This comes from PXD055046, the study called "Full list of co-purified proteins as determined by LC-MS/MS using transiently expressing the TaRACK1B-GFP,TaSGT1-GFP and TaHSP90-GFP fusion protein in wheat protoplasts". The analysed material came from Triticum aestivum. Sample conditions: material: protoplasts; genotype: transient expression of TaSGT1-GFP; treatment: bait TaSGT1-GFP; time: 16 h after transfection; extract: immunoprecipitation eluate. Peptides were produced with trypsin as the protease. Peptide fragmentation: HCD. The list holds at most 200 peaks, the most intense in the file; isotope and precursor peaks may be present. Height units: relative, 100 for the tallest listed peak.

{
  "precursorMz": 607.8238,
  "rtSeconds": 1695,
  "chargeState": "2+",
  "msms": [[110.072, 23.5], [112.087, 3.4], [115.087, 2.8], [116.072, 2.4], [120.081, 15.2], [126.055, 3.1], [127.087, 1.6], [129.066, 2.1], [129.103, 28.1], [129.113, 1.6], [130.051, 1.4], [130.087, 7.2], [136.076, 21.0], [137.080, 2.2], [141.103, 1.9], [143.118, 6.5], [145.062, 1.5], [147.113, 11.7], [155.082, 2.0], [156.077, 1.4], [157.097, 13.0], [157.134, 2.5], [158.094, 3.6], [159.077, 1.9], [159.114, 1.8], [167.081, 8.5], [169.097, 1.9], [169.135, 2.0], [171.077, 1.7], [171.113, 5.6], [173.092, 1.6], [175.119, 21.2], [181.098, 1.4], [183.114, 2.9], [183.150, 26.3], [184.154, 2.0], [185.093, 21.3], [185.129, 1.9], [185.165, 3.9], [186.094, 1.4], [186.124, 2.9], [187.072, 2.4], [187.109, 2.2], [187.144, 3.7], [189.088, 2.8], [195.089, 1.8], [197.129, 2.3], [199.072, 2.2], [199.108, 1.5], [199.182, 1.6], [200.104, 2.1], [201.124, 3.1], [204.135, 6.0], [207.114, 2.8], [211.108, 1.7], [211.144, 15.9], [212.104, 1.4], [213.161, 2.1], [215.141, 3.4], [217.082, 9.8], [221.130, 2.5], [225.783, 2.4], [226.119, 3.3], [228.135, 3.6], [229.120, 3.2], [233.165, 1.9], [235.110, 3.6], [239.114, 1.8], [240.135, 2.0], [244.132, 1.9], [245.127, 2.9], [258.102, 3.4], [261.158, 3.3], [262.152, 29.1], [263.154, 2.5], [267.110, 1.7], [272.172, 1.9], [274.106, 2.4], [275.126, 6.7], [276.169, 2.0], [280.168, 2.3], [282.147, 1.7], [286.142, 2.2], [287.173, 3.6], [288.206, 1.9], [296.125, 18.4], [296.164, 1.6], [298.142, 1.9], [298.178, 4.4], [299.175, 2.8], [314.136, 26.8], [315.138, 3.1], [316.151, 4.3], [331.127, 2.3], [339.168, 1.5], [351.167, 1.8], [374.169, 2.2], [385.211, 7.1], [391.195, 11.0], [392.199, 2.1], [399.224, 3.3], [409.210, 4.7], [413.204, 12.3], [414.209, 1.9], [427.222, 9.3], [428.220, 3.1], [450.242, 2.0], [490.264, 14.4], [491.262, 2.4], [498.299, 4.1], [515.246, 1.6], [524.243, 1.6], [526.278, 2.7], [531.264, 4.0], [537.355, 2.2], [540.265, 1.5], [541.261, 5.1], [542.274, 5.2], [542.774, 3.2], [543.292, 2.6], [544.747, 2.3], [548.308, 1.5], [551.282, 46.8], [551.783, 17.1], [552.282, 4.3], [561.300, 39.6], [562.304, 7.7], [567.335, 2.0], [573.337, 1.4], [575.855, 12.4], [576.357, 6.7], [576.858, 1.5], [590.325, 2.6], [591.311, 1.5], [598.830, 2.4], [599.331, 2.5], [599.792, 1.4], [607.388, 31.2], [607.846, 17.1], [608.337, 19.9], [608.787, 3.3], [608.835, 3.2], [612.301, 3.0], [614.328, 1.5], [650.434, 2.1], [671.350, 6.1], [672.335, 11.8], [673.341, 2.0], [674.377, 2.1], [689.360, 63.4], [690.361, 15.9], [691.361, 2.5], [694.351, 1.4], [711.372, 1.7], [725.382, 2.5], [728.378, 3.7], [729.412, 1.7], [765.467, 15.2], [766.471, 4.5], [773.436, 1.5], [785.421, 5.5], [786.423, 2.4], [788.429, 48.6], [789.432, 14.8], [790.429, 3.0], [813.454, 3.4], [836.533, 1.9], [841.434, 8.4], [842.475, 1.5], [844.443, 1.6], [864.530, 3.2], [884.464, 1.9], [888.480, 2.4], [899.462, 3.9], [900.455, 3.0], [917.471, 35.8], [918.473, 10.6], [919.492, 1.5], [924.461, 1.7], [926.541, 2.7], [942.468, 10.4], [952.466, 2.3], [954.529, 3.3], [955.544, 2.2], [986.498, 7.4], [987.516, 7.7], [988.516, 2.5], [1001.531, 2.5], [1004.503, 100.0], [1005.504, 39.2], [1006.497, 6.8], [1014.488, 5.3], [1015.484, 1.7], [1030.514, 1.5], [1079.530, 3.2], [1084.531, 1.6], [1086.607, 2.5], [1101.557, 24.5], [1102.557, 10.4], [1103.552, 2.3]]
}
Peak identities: 112.087 Imm-R-NH3, 129.113 Imm-R, 143.118 internal AV-CO, 157.097 internal PS-CO, 158.094 y1-NH3, 167.081 internal PS-H2O, 171.113 internal AV, 175.119 y1, 183.150 a2, 184.154 a2 M+1, 185.093 internal PS, 186.094 internal PS M+1, 189.088 internal SE-CO, 199.072 internal SE-H2O, 200.104 internal QA, 201.124 internal EV-CO, 211.108 internal EV-H2O, 211.144 b2, 217.082 internal SE, 228.135 internal VQ, 229.120 internal EV, 245.127 y2-NH3, 262.152 y2, 263.154 y2 M+1, 280.168 b3-H2O, 296.125 internal PSE-H2O, 298.142 internal SEV-H2O, 298.178 b3, 299.175 internal VQA, 314.136 internal PSE, 315.138 internal PSE M+1, 316.151 internal SEV, 374.169 y3-NH3, 391.195 y3, 392.199 y3 M+1, 399.224 a4, 409.210 b4-H2O, 413.204 internal PSEV, 414.209 internal PSEV M+1, 427.222 b4, 490.264 y4, 541.261 internal PSEVQ, 542.274 y10-H2O(2+), 542.774 y10-H2O(2+) M+1, 543.292 y5-H2O, 551.282 y10(2+), 551.783 y10(2+) M+1, 552.282 y10(2+) M+2, 561.300 y5, 562.304 y5 M+1, 612.301 internal PSEVQA, 671.350 y6-H2O, 672.335 y6-NH3, 673.341 y6-NH3 M+1, 689.360 y6, 690.361 y6 M+1, 691.361 y6 M+2, 725.382 b7, 788.429 y7, 789.432 y7 M+1, 790.429 y7 M+2, 899.462 y8-H2O, 917.471 y8, 918.473 y8 M+1, 986.498 y9-H2O, 1004.503 y9, 1005.504 y9 M+1, 1084.531 y10-NH3, 1101.557 y10, 1102.557 y10 M+1, 1103.552 y10 M+2
Proposed sequence: LPSEVQAVESR
Confidence: almost certain
Mods: none | Molecular formula: C51H87N15O19 | Monoisotopic mass: 1213.6303 Da | Precursor neutral mass: 1213.633 Da | Order taken from the database: none